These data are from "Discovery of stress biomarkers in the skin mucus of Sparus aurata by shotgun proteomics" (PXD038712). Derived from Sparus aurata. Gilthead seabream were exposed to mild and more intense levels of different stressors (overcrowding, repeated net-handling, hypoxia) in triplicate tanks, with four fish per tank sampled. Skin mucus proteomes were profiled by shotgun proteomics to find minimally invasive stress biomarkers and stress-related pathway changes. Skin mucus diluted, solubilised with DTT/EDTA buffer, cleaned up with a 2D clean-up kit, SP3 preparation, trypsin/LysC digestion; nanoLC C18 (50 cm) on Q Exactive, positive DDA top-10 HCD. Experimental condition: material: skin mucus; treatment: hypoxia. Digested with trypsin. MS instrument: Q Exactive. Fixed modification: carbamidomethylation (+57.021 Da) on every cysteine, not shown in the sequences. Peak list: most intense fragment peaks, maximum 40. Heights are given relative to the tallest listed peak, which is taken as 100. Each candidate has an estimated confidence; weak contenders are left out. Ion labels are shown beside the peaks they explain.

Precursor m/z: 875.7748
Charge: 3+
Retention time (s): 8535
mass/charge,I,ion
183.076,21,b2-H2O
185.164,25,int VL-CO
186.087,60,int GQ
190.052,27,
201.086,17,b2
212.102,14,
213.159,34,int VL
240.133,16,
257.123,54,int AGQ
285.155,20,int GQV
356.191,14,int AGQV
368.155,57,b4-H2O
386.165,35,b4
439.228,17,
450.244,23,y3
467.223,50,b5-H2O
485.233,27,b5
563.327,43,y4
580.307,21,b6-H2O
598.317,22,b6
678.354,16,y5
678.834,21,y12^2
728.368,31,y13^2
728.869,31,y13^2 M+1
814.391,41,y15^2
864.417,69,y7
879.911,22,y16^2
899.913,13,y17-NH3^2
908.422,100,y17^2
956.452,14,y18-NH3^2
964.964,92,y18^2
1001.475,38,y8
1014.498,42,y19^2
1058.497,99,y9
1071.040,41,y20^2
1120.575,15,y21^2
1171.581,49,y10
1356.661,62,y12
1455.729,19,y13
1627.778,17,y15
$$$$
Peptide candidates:
#1 EAGQVLVLGMGDVGQLGHGEDIFQR: 99%
PTMs: none
Chemical formula: C113H181N33O37S
Theoretical neutral mass: 2624.3017 Da
Error: +0.3 ppm
Explained intensity: 95%
Cleavages seen: 17 of 24
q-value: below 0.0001
Protein: Regulator of chromosome condensation 1 (RCC1, A0A671W5U6)
Location: 35-59
Species: Sparus aurata
Measured neutral mass: 2624.303 Da
Residues the ladder does not order: E1-A2, G3-Q4, G11-D12, G14-Q15, G19-E20, F23-R25